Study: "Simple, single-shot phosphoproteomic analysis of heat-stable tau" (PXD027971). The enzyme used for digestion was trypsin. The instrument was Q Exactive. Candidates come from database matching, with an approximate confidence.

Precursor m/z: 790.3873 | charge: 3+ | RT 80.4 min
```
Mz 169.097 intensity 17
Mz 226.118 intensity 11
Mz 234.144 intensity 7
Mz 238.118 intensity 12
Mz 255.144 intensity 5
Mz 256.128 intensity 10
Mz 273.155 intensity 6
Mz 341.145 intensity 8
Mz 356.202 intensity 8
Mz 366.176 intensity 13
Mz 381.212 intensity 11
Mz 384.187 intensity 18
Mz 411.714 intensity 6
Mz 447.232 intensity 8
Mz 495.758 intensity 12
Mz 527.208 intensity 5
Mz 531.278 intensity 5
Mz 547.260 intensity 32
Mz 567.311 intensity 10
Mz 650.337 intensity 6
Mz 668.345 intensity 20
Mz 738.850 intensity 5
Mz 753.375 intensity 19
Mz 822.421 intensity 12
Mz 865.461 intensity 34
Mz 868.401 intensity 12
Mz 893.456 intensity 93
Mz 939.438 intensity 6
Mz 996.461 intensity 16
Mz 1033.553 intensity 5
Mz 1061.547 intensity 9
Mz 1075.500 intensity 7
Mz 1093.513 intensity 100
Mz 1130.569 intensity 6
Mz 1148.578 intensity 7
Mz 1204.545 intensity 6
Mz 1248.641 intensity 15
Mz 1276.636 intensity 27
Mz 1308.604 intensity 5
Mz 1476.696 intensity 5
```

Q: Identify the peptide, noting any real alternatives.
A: AGARPGGTPGAPASQPGADGESVFSK
Probability correct: 99%

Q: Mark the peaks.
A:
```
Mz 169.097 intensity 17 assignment internal-AP
Mz 226.118 intensity 11 assignment internal-QP
Mz 234.144 intensity 7 assignment y2
Mz 238.118 intensity 12 assignment internal-GTP-H2O
Mz 255.144 intensity 5 assignment ?
Mz 256.128 intensity 10 assignment internal-GTP
Mz 273.155 intensity 6 assignment ?
Mz 341.145 intensity 8 assignment internal-PGAD
Mz 356.202 intensity 8 assignment b4
Mz 366.176 intensity 13 assignment ?
Mz 381.212 intensity 11 assignment y3
Mz 384.187 intensity 18 assignment internal-PASQ
Mz 411.714 intensity 6 assignment b10 2+
Mz 447.232 intensity 8 assignment b11 2+
Mz 495.758 intensity 12 assignment b12 2+
Mz 527.208 intensity 5 assignment internal-PGADGE
Mz 531.278 intensity 5 assignment b13 2+
Mz 547.260 intensity 32 assignment y11 2+
Mz 567.311 intensity 10 assignment y5
Mz 650.337 intensity 6 assignment b8-H2O
Mz 668.345 intensity 20 assignment b8
Mz 738.850 intensity 5 assignment y15 2+
Mz 753.375 intensity 19 assignment y7
Mz 822.421 intensity 12 assignment b10
Mz 865.461 intensity 34 assignment a11
Mz 868.401 intensity 12 assignment y8
Mz 893.456 intensity 93 assignment b11
Mz 939.438 intensity 6 assignment y9
Mz 996.461 intensity 16 assignment y10
Mz 1033.553 intensity 5 assignment a13
Mz 1061.547 intensity 9 assignment b13
Mz 1075.500 intensity 7 assignment y11-H2O
Mz 1093.513 intensity 100 assignment y11
Mz 1130.569 intensity 6 assignment b14-H2O
Mz 1148.578 intensity 7 assignment b14
Mz 1204.545 intensity 6 assignment y12-NH3
Mz 1248.641 intensity 15 assignment a15
Mz 1276.636 intensity 27 assignment b15
Mz 1308.604 intensity 5 assignment y13
Mz 1476.696 intensity 5 assignment y15
```

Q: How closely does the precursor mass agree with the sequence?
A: Computed m/z 790.3875, giving -0.3 ppm error.

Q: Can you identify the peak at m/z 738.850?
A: The signal at m/z 738.850 corresponds to y15 2+, namely the last 15 residues (PASQPGADGESVFSK), charge 2+.